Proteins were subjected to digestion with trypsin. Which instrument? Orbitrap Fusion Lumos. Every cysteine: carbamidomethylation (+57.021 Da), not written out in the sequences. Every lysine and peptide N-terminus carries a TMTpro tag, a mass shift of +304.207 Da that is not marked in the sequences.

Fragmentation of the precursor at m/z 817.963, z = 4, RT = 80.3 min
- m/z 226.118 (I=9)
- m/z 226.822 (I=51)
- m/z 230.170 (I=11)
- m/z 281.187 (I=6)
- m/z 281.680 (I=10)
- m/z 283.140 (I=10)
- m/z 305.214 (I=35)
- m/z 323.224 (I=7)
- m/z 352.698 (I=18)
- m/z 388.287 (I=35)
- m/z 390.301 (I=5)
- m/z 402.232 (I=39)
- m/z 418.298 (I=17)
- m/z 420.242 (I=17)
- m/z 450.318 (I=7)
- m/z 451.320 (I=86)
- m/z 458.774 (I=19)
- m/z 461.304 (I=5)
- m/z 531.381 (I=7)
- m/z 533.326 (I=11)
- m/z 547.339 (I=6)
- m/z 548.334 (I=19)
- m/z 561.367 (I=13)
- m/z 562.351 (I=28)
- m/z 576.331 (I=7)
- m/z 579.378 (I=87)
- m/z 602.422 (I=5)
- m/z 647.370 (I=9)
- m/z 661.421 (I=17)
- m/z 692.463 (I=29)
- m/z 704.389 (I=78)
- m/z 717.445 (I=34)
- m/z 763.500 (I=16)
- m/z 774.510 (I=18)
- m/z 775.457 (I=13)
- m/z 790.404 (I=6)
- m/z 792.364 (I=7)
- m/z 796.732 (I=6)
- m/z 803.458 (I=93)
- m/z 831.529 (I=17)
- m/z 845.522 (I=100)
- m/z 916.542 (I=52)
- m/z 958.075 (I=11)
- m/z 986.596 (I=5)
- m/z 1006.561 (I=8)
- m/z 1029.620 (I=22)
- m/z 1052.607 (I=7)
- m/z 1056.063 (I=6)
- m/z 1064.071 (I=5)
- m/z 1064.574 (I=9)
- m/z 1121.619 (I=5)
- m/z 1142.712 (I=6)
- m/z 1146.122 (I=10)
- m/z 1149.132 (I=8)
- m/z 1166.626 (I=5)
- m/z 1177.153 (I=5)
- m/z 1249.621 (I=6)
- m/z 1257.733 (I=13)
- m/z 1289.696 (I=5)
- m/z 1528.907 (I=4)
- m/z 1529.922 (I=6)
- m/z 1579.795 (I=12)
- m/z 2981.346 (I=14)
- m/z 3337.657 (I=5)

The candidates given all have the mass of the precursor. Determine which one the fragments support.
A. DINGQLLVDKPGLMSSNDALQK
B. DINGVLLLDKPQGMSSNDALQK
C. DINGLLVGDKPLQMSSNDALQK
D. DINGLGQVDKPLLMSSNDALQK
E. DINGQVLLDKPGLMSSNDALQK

Answer: B (DINGVLLLDKPQGMSSNDALQK). b and y ions with a match: 11 for A, 22 for B, 11 for C, 10 for D and 10 for E.

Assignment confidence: 99%
Annotated peaks:
226.118,int. PQ
281.680,y2-NH3++
283.140,int. PQG
305.214,tag ion
420.242,b1
451.320,y1
533.326,b2
548.334,int. DK
561.367,y2-H2O
562.351,y2-NH3
579.378,y2
647.370,b3
661.421,int. LDK
692.463,y3
704.389,b4
763.500,y4
774.510,int. LLDK
790.404,y12++
803.458,b5
845.522,b10++
916.542,b6
958.075,b12++
986.596,b13++
1006.561,y13++
1029.620,b7
1064.071,y14++
1064.574,y14++ iso1
1142.712,b8
1166.626,y8
1177.153,y16++
1257.733,b9
1579.795,y12